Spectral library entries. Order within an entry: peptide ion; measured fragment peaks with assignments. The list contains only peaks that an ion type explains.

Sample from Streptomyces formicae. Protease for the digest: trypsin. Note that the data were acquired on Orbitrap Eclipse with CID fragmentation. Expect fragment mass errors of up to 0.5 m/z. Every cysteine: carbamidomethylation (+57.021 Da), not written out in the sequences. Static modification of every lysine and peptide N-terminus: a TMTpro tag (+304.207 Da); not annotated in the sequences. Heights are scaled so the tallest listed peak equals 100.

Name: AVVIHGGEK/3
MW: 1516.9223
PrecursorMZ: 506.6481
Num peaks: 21
407.23 3 y5-H2O++
412.72 79 b5++
416.24 73 y5++
441.26 46 b6++
451.32 19 y1+
469.73 14 b7++
472.75 5 y6++
475.36 5 b2+
500.72 23 parent-H2O+++
534.28 23 b8++
574.34 27 b3+
575.45 2 b3+ 13C
580.31 8 y2+
637.40 32 y3+
638.34 5 y3+ 13C
687.47 89 b4+
688.44 21 b4+ 13C
694.38 100 y4+
695.41 25 y4+ 13C
831.48 7 y5+
832.49 1 y5+ 13C
Certainty: very high

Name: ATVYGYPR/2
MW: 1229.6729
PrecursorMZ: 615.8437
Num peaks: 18
255.10 33 y2-NH3+
272.08 13 y2+
348.22 9 a1+
376.26 27 b1+
477.19 13 b2+
492.20 11 y4+
576.41 19 b3+
606.86 38 parent-H2O++
655.33 18 y5+
739.44 17 b4+
754.34 10 y6+
796.39 34 b5+
855.44 54 y7+
856.48 4 y7+ 13C
931.47 15 a6+
959.48 100 b6+
960.34 9 b6+ 13C
1056.64 5 b7+
Certainty: very high